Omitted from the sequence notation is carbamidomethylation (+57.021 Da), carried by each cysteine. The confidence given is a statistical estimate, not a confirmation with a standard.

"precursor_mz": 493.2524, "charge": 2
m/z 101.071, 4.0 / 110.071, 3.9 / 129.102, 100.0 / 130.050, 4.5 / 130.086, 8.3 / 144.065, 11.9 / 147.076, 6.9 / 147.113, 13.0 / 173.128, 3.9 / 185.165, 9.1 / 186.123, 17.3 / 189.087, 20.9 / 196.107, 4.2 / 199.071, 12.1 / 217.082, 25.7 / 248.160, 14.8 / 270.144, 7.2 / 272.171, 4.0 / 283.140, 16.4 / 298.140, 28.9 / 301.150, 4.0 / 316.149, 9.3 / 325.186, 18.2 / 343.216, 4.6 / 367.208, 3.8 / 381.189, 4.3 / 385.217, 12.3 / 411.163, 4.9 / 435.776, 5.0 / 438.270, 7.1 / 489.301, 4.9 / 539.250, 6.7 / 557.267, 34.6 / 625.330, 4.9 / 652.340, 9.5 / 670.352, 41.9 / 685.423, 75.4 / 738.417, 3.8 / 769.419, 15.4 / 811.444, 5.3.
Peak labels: y1 147.113; y2 248.160; y3 385.217; y5 557.267; y6 670.352; y7 769.419; b2 217.082; b3 316.149; y1-H2O 129.102; y1-NH3 130.086; y3-H2O 367.208; y6-H2O 652.340; b2-H2O 199.071; b3-H2O 298.140; a2 189.087; internal GDHT 411.163; imm. H 110.071
Proposed peptides:
1. DTVIGDHTK (confidence 99%)
Share of listed intensity explained: 61% | From protein: UDP-3-O-[3-hydroxymyristoyl] glucosamine N-acyltransferase non-repeat region domain-containing protein (AXG93_1618s1060, A0A176VN44) | Location: 213-221 | Species: Marchantia polymorpha | Precursor neutral mass: 984.490 Da
Probably co-isolated: DGKPVQITK [z=2] - b3 301.150; y4 489.301; b6 625.330; y6 685.423; b7 738.417

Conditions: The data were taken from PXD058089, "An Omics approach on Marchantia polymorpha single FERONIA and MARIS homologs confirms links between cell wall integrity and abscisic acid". The sample originates from Marchantia polymorpha. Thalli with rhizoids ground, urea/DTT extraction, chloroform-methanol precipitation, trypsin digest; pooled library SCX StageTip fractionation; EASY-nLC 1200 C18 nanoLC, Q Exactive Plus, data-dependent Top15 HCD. Experimental condition: run type: fraction series; material: thallus with rhizoids; pooled conditions: Tak-1, Tak-2, Mpfer-1, Mpmri-1; extract: strong cation exchange fractionation; fraction: SCX fraction 6. Proteolysis: trypsin. Data were collected with HCD fragmentation on Q Exactive Plus.